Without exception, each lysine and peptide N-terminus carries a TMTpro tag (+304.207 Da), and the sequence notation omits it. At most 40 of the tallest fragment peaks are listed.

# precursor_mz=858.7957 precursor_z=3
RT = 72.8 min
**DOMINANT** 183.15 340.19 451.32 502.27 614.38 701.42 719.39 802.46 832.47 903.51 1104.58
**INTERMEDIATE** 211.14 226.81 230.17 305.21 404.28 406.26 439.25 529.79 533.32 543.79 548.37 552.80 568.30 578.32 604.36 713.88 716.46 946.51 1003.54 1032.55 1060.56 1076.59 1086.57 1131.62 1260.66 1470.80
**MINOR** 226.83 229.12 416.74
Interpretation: VEADLNGTPIEVETTSYK (99%)
Modified residues: only the fixed ones; Formula: C101[13C]14H186N22[15N]4O39; Theoretical neutral mass: 2573.3722 Da; Matched intensity: 84%; Bond coverage: 16 of 17; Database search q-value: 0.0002; Protein: Major outer membrane protein (Bd0427, Q6MQN4); Location: 216-233; Taxon: Bdellovibrio bacteriovorus; Precursor neutral mass: 2573.365 Da
Fragment annotation: 451.32 -> y1; 614.38 -> y2; 701.42 -> y3; 802.46 -> y4; 903.51 -> y5; 1032.55 -> y6; 1131.62 -> y7; 1260.66 -> y8; 1470.80 -> y10; 404.28 -> b1; 533.32 -> b2; 604.36 -> b3; 719.39 -> b4; 832.47 -> b5; 946.51 -> b6; 1003.54 -> b7; 1104.58 -> b8; 1086.57 -> b8-H2O; 1076.59 -> a8; 183.15 -> internal-PI-CO; 211.14 -> internal-PI; 229.12 -> internal-DL; 340.19 -> internal-PIE; 439.25 -> internal-PIEV; 568.30 -> internal-PIEVE; 305.21 -> tag ion

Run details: organism=Bdellovibrio bacteriovorus HD100. Sample details: strain: HD100 and K-12 MG1655; material: cell pellet; genotype: wild type; medium: Ca/HEPES buffer. The digesting enzyme was trypsin. What were the spectra measured on? Orbitrap Fusion Lumos.